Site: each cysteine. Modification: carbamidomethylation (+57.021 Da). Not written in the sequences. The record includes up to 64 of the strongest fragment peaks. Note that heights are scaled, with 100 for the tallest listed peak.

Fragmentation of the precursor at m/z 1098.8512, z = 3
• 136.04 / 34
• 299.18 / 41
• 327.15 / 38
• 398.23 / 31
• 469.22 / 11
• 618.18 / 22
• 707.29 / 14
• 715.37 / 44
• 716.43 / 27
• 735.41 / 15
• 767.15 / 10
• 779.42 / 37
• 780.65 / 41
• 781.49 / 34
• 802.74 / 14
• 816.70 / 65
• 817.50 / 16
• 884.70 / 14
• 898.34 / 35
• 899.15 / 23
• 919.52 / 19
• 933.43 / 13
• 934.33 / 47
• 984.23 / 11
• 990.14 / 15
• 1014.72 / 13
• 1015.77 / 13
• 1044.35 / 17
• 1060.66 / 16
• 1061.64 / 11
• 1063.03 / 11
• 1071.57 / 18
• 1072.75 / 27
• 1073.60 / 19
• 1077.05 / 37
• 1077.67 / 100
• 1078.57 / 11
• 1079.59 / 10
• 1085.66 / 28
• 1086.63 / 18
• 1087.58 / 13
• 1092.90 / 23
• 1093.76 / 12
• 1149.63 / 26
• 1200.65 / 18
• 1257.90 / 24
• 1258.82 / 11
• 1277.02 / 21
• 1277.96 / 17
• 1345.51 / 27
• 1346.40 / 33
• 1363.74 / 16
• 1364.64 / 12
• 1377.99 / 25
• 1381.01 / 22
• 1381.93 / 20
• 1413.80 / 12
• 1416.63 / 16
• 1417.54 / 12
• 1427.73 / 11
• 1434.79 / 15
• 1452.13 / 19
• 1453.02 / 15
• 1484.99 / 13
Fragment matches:
y6	779.42
y10	1149.63
y12 +YD	1427.73
b2 +YY	327.15
b3 +A	398.23
b4 +A	469.22
b9	1060.66
b12 +PQQ	1413.80
b14(2+) +FA	816.70
b15(2+) +Y	898.34
b16(2+) +A	933.43
b18(2+) +YD	1072.75
b18(3+)	715.37
b22(2+)	1257.90
a2	299.18
immonium Y	136.04
b9 13C	1061.64
ID: YYAAAHNLRPQQFAYAYDANGKPM(ox)SWSR via the M+2 peak 0.90
Modifications: oxidation on M24 | Calculated monoisotopic mass: 3291.5309 Da | Bonds covered: 10 of 27 | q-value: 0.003 | Source protein: Uncharacterized protein (TGME49_266630, A0A125YLZ6) | Species: Toxoplasma gondii | Neutral mass: 3293.532 Da (M+2 peak) | Residues the ladder does not order: A5-R9, P10-Q12, F13-A14, Y17-D18, A19-K22, P23-R28

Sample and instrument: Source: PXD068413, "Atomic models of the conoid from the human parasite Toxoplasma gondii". Species sampled: Toxoplasma gondii. Digestion was done with trypsin. These spectra were measured on Orbitrap Eclipse. MS2 resolution: low (0.5 m/z tolerance).